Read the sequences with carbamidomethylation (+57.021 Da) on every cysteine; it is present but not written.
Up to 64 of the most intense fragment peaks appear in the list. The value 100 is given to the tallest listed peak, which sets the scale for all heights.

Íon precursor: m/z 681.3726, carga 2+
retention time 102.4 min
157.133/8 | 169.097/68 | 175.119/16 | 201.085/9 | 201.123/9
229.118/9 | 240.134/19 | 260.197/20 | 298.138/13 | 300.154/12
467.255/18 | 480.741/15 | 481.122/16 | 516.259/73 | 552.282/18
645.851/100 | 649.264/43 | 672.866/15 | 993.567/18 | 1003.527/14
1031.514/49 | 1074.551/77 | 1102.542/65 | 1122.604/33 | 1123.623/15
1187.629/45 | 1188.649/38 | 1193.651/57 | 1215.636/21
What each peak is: no ion series assigned
Interpretation: unidentified
Precursor neutral mass: 1360.731 Da

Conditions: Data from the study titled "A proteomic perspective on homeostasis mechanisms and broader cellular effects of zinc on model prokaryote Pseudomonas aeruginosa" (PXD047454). The sample was taken from Pseudomonas aeruginosa PAO1. Recorded for this sample: material: cells; medium: M9 minimal medium; time: 16 h (mid-log phase). The proteins had been digested by trypsin. The data come from Q Exactive.